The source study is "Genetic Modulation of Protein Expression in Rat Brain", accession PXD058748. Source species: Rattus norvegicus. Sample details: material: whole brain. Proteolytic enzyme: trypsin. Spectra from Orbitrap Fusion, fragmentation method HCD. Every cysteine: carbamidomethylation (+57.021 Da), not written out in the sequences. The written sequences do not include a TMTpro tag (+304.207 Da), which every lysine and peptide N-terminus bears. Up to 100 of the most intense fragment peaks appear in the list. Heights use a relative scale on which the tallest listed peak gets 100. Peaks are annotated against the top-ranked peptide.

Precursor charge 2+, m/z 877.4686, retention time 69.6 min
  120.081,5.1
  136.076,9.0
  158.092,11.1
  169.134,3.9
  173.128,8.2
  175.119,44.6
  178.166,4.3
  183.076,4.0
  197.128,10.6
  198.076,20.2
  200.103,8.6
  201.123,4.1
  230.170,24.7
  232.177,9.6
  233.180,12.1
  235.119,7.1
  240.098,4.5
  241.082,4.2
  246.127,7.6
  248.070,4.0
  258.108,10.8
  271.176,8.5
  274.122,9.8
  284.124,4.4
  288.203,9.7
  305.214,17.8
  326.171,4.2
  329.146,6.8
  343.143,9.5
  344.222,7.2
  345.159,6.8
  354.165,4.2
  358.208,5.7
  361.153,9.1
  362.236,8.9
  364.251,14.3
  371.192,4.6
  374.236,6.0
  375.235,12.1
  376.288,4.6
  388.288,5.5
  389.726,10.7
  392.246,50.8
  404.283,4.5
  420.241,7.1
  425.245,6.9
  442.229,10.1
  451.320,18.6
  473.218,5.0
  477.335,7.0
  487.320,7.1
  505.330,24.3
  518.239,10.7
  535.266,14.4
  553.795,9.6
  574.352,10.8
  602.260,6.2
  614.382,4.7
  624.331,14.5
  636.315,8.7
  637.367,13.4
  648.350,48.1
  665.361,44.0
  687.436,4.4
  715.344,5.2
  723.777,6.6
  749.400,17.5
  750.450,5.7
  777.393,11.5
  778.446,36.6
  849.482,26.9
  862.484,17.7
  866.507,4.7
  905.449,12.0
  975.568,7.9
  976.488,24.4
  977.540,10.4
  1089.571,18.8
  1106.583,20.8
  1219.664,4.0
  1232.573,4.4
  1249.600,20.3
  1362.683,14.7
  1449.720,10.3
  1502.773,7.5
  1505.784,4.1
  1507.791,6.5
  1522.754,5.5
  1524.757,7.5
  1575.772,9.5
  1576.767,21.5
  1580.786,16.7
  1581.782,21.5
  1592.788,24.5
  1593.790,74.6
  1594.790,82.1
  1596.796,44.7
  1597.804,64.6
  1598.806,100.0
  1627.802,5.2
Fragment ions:
158.092: y1-NH3
175.119: y1
271.176: y2-NH3
288.203: y2
305.214: cleaved tag
329.146: int AQE
343.143: int ICS-H2O
345.159: int CLA
358.208: y3-NH3
361.153: int ICS
364.251: a1
371.192: int QEI
375.235: y3
392.246: b1
442.229: int LAQE
473.218: int CLAQ
477.335: a2
487.320: b2-H2O
505.330: b2
518.239: y4-NH3
535.266: y4
637.367: a3
648.350: y5
665.361: b3
750.450: a4
777.393: y6
778.446: b4
849.482: b5
905.449: y7
976.488: y8
977.540: b6
1089.571: y9
1106.583: b7
1219.664: b8
1232.573: y10-NH3
1249.600: y10
1362.683: y11
Best match: SLCLAQEICSLR
Certainty: 0.99
PTMs: only the fixed ones
Theoretical neutral mass: 1752.9187 Da
Explained intensity: 41%
Bonds covered: 11 of 11
Neutral mass: 1752.923 Da
Residues whose order the peaks leave open: none